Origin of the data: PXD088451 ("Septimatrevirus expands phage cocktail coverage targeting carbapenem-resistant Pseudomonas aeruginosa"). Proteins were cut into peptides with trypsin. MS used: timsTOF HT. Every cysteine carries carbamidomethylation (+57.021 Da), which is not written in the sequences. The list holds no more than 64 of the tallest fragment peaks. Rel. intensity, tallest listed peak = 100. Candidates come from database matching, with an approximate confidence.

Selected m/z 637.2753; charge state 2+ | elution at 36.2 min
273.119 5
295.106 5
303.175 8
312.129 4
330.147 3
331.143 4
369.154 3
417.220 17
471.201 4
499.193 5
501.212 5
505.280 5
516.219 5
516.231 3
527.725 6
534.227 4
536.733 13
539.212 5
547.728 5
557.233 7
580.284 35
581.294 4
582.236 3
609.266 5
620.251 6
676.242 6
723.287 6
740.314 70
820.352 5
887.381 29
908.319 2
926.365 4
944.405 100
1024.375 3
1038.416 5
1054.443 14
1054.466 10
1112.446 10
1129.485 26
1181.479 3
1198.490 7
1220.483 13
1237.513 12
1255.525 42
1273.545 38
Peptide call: GSGQGFCYNAGR - 99%
Mods: only the fixed ones
Intensity explained: 61%
Backbone bonds with an ion: 8 of 11
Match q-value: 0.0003
Residues whose order the peaks leave open: G1-S2, A10-R12
Assigned peaks: 303.18: y(3) +AGR, 417.22: y(4) +N, 580.28: y(5) +Y, 740.31: y(6) +C, 887.38: y(7) +F, 944.41: y(8) +G, 536.73: y(9)^2 +Q, 1129.49: y(10) +G, 534.23: b(6), 723.29: y(6)-17, 1112.45: y(10)-17, 1198.49: y(11)-18, 312.13: b(4)-18, 369.15: b(5)-18, 516.22: b(6)-18, 676.24: b(7)-18, 273.12: internal SGQ